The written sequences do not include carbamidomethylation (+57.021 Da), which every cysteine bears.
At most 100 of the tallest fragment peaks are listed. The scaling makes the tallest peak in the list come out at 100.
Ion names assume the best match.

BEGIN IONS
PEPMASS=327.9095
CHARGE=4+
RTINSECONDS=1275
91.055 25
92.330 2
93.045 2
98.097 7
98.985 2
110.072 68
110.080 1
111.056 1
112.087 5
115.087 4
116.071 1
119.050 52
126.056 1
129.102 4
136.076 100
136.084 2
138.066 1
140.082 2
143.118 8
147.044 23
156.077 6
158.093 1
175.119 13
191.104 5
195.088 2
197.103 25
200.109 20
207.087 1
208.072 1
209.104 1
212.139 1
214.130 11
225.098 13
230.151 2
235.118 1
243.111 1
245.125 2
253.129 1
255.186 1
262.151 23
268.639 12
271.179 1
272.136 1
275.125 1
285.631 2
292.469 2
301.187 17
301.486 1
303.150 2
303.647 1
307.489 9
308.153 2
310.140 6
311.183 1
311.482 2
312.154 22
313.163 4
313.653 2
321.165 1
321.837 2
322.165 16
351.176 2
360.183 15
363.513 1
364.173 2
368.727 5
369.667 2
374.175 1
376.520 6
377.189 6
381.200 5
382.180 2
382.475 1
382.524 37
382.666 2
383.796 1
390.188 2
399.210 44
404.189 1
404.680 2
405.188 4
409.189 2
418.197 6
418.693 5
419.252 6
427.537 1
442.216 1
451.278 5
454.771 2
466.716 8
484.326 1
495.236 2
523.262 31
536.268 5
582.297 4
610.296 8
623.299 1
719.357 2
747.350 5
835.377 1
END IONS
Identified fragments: [(175.119, "y1 +R"), (262.151, "y2 +S"), (399.210, "y3 +H"), (200.109, "y3^2+"), (536.268, "y4 +H"), (268.639, "y4^2+"), (623.299, "y5 +S"), (312.154, "y5^2+"), (369.667, "y6^2+ +D"), (835.377, "y7 +P"), (418.197, "y7^2+"), (466.716, "y8^2+ +P"), (311.482, "y8^3+"), (363.513, "y9^3+ +R"), (382.524, "y10^3+ +G"), (377.189, "b3 +YGR"), (158.093, "y1-NH3"), (245.125, "y2-NH3"), (381.200, "y3-H2O"), (382.180, "y3-NH3"), (191.104, "y3-H2O^2+"), (303.150, "y5-H2O^2+"), (409.189, "y7-H2O^2+"), (197.103, "int SH-CO"), (207.087, "int SH-H2O"), (214.130, "int GR"), (225.098, "int SH"), (275.125, "int HH"), (310.140, "int PPD"), (311.183, "int GRP"), (110.072, "immonium H"), (112.087, "immonium R-NH3"), (136.076, "immonium Y")]
Call: YGRPPDSHHSR 90%
PTMs: none | Chemical formula: C55H81N21O17 | Calculated monoisotopic mass: 1307.6119 Da | Error: -2.3 ppm | Bonds covered: 10 of 10 | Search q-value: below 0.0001 | Taxon: Mus musculus

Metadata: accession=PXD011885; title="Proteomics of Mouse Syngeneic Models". This sample is of Mus musculus origin. Recorded for this sample: strain: LLCsr; tumor type: lung cancer; extract: membrane-enriched fraction. The protease here was trypsin. For these measurements the instrument was Q Exactive and fragmentation was done by HCD.